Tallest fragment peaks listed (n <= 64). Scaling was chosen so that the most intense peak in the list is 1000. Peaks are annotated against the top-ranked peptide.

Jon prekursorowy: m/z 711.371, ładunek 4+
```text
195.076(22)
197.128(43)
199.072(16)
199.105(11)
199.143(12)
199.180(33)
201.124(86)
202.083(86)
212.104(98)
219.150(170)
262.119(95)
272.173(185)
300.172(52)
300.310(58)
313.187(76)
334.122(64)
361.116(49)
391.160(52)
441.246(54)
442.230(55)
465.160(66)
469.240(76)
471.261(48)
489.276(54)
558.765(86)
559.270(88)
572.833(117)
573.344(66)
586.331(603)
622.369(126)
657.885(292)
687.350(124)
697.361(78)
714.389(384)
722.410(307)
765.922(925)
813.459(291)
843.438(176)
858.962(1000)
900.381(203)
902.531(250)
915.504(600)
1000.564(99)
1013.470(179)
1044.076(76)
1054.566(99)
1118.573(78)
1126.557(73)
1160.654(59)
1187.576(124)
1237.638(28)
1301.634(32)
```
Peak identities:
572.833	y9(2+)
622.369	y10(2+) +V
657.885	y11(2+) +A
722.410	y12(2+) +E
765.922	y13(2+) +S
858.962	y14(2+) +W
915.504	y15(2+) +L
1000.564	y17(2+) +GI
1044.076	y18(2+) +S
313.187	b3 +ALQ
442.230	b4 +E
900.381	b9
1013.470	b10 +I
1126.557	b11 +L
202.083	NS internal
212.104	PN internal
300.172	LW internal
361.116	QEC internal
469.240	PNSGI internal
Ranking: {"ALQECPNSGILWSEAVFLEARPQRK": "confident"}
Molecular formula: C126H200N36O37S; Monoisotopic mass: 2841.4596 Da; Backbone bonds with an ion: 12 of 24; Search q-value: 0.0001; Source protein: Pre-mRNA-processing factor 6 (Prpf6, Q91YR7); Taxon: Mus musculus; Observed mass: 2841.455 Da; Residues the ladder does not order: A1-Q3, C5-N7, F17-K25

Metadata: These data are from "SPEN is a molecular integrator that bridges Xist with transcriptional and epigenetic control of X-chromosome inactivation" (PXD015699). Source species: Mus musculus. Conditions of this sample: material: nuclear extract; extract: GFP-trap immunoprecipitate. The digesting enzyme was trypsin. Instrument: Q Exactive HF-X; fragmentation: HCD.